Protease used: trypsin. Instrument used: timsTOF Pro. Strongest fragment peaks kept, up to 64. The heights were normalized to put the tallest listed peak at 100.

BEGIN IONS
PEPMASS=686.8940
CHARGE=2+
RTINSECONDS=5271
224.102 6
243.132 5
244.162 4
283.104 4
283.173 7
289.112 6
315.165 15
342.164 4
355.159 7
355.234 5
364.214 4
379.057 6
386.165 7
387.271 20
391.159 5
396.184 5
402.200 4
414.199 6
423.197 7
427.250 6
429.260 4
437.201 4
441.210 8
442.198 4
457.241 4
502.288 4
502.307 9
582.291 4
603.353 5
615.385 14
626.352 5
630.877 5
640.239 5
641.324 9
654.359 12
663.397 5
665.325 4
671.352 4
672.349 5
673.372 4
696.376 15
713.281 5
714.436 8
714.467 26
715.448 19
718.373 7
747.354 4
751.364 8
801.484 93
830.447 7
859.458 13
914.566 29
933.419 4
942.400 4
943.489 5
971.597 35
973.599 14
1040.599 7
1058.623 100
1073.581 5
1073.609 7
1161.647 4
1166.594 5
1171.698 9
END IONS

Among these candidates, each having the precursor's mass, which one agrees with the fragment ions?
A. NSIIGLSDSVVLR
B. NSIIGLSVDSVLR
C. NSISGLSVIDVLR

C
Ion matches (b and y): 4 for A, 4 for B and 10 for C.

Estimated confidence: near certain, 99%
Peak identities: 387.271 (y3) | 502.307 (y4) | 615.385 (y5) | 801.484 (y7) | 914.566 (y8) | 971.597 (y9) | 1058.623 (y10) | 1171.698 (y11) | 315.165 (b3) | 402.200 (b4) | 1040.599 (y10-H2O) | 441.210 (b5-H2O) | 442.198 (b5-NH3) | 641.324 (b7-H2O)